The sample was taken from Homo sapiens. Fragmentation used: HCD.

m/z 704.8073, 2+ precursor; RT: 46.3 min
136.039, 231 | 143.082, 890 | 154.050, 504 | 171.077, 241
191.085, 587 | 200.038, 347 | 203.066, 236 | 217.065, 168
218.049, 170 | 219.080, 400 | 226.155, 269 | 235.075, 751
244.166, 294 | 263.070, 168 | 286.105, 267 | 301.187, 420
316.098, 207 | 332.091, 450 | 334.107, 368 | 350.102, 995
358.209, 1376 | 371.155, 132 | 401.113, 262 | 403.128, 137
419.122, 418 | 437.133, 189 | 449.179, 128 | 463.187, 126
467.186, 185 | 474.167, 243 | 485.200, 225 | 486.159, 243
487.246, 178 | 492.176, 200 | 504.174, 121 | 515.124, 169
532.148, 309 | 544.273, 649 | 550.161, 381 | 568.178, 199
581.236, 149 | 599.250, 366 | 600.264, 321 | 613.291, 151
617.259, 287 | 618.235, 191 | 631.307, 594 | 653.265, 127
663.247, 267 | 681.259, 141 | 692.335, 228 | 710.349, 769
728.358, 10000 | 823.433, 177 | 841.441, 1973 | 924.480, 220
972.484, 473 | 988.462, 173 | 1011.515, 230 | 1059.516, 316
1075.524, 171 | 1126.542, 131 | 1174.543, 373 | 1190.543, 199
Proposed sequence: SM(+15.99)DSMLPSGEGGPK (almost certain)
Formula: C56H93N15O23S2; Calculated monoisotopic mass: 1407.6010 Da; Backbone bonds with an ion: 10 of 13; Protein: Basic helix-loop-helix ARNT-like protein 1 (BMAL1, O00327); Protein positions: 462-475; Protein's organism: Homo sapiens; Observed mass: 1407.600 Da; Residues the ladder does not order: S1-M2, G9-E10, P13-K14
Fragment assignments: b2-CH4SO (171.077); int SM-CO (191.085); int DS (203.066); b2-H2O (217.065); int SM (219.080); y2-H2O (226.155); b2 (235.075); y2 (244.166); int M(+15.99)D (263.070); b3-CH4SO (286.105); y3 (301.187); int DSM-H2O (316.098); b3-H2O (332.091); int DSM (334.107); b3 (350.102); y4 (358.209); int PSGE (371.155); b4-H2O (419.122); b4 (437.133); int PSGEGG (485.200); b5-CH4SO (504.174); y6 (544.273); b5-H2O (550.161); b5 (568.178); y7-H2O (613.291); b6-CH4SO (617.259); y7 (631.307); a6 (653.265); b6-H2O (663.247); b6 (681.259); y8-H2O (710.349); y8 (728.358); y9-H2O (823.433); y9 (841.441); y10 (972.484); y11 (1059.516); y12 (1174.543)